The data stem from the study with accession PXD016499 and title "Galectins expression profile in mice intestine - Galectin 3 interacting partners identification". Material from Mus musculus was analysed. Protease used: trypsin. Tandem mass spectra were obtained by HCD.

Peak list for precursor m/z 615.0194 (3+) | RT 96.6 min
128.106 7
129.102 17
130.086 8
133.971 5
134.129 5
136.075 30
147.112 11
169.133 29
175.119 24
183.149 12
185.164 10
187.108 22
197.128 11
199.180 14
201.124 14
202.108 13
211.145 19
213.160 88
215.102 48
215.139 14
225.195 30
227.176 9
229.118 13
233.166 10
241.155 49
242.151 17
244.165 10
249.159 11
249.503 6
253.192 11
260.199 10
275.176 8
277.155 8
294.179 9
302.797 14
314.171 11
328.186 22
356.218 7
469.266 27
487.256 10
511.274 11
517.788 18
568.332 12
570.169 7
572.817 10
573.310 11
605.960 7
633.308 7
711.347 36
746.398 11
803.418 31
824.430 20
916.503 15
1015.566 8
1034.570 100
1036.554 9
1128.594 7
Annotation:
| m/z | ion |
|---|---|
| 175.119 | y1 +R |
| 511.274 | y4 +HQA |
| 711.347 | y6 +AE |
| 824.430 | y7 +I |
| 1034.570 | y9 +PL |
| 517.788 | y9(2+) |
| 241.155 | b2 +[Delta:H(2)C(2)]-TL |
| 469.266 | b4 +ID |
| 568.332 | b5 +V |
| 572.817 | y10-H2O(2+) |
| 573.310 | y10-NH3(2+) |
| 213.160 | a2 |
| 183.149 | internal PL-CO |
| 187.108 | internal DV-CO |
| 199.180 | internal LI-CO |
| 201.124 | internal ID-CO |
| 211.145 | internal PL |
| 215.102 | internal DV |
| 227.176 | internal LI |
| 229.118 | internal ID |
| 242.151 | internal LQ |
| 314.171 | internal IAE |
| 328.186 | internal IDV |
Possible peptides:
#1 [Delta:H(2)C(2)]-TLIDVLQPLIAEHQAR 75%